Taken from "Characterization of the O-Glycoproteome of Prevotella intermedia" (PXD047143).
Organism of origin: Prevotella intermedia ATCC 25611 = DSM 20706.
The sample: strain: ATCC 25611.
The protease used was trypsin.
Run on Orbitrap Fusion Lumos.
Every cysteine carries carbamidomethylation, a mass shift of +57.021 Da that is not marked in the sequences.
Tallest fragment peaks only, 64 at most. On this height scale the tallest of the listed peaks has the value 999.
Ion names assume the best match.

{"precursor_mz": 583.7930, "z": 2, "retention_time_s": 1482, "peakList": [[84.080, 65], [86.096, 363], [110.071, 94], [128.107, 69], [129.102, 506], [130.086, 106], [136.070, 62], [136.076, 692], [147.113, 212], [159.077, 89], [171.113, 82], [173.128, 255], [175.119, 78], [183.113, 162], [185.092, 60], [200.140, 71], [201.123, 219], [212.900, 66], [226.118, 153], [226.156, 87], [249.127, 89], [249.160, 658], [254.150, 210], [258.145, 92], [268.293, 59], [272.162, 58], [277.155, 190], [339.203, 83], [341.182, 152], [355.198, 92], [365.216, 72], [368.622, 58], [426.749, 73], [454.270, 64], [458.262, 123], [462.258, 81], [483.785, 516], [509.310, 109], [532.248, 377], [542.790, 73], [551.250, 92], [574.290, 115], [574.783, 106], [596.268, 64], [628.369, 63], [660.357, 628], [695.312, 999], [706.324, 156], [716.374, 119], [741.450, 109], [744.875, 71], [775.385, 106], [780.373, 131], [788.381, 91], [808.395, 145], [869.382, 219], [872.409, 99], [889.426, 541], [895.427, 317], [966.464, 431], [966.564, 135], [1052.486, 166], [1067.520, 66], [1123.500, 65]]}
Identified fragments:
175.12  y_1+ +R
532.25  y_5+
695.31  y_6+ +Y
808.40  y_7+ +I
895.43  y_8+ +S
966.46  y_9+ +A
1067.52  y_10+ +T
201.12  b_2+ +VT
272.16  b_3+ +A
183.11  b_2-H2O+
254.15  b_3-H2O+
341.18  b_4-H2O+
454.27  b_5-H2O+
173.13  a_2+
574.78  p-H2O++
86.10  L/I immonium
136.08  Y immonium
ID: VTASIYGGENR, probability 0.99
Formula: C49H79N15O18; Monoisotopic mass: 1165.5728 Da; Precursor error: -1.1 ppm; Intensity explained: 40%; Cleavages seen: 7 of 10; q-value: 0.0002; Organism: Prevotella intermedia
Likely co-fragmented peptide: AKPQLAVPVDK [z=2] - y_1+ 147.11, b_2+ 200.14, y_4+ 458.26, y_6+ 628.37, y_7+ 741.45, y_9+ 966.56